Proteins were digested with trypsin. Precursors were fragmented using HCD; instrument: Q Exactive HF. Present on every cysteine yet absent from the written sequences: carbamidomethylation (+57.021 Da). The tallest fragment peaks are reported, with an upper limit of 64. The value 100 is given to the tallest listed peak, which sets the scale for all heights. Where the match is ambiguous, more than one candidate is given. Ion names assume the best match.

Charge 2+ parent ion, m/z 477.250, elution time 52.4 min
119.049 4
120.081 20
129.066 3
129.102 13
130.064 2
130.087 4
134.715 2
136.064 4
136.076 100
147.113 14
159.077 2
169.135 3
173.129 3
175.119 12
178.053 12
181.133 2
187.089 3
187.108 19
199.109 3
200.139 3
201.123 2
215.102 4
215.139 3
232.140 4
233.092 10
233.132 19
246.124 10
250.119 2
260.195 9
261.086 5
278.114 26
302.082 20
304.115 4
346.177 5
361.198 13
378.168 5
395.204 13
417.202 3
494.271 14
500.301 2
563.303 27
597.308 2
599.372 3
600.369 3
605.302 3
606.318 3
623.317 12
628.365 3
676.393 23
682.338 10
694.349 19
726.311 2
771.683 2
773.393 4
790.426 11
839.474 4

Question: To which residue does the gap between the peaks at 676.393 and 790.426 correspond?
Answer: With a residue mass of 114.043, asparagine (N) matches the gap of 114.033.

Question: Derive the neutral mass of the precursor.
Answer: 952.485 Da, from (m/z − 1.00728) × 2.

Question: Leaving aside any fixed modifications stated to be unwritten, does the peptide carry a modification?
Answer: Nope.

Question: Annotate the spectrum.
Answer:
| m/z | ion |
|---|---|
| 129.102 | y1-H2O |
| 130.087 | y1-NH3 |
| 136.076 | immonium Y |
| 147.113 | y1 |
| 173.129 | internal-IS-CO |
| 201.123 | internal-IS |
| 250.119 | a2 |
| 260.195 | y2 |
| 261.086 | b2-NH3 |
| 278.114 | b2 |
| 304.115 | internal-SSE |
| 563.303 | y5 |
| 676.393 | y6 |
| 773.393 | y7-NH3 |
| 790.426 | y7 |

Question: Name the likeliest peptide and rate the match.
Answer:
- YNISSEIK | 99%

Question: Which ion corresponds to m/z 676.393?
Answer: m/z 676.393 is y6: the last 6 residues (ISSEIK), charge 1+.

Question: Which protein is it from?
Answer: Threonine synthase (BSQ49_00340, A0A3S6QLX5, Liquorilactobacillus hordei), residues 358 to 365.

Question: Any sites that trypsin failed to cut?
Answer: No site was missed.